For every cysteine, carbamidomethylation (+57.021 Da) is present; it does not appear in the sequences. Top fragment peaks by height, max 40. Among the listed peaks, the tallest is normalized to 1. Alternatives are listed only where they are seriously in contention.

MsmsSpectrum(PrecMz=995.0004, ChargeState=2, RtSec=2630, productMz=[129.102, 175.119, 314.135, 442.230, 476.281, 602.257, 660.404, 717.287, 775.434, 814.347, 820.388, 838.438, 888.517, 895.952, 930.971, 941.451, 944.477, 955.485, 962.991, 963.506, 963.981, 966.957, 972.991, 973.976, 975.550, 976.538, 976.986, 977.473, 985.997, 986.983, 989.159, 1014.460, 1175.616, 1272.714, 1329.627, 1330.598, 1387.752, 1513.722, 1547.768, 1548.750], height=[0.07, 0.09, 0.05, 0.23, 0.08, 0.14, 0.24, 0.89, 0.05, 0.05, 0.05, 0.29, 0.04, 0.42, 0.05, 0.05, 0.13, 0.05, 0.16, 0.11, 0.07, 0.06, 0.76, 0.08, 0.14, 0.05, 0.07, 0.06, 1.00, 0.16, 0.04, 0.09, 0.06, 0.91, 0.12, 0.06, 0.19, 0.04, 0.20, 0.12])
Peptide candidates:
- TPDKCDPSLSLDAITSLR, probability 99%
PTMs: only the fixed ones
Elemental formula: C83H141N23O31S
Observed mass: 1987.986 Da
Stretches of unproven order: S8-L9, A13-I14, T15-L17
Annotation: 175.119 is y1 | 314.135 is b3 | 442.230 is b4 | 476.281 is y4 | 602.257 is b5 | 660.404 is y6 | 717.287 is b6 | 775.434 is y7 | 814.347 is b7 | 838.438 is y15²⁺ | 888.517 is y8 | 895.952 is y16²⁺ | 944.477 is y17²⁺ | 975.550 is y9 | 985.997 is p-H2O²⁺ | 1014.460 is b9 | 1272.714 is y12 | 1387.752 is y13 | 1513.722 is b14 | 1547.768 is y14

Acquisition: Sample details: run type: standard. Fragmentation type: HCD. No biological sample was used; the peptides were synthesised.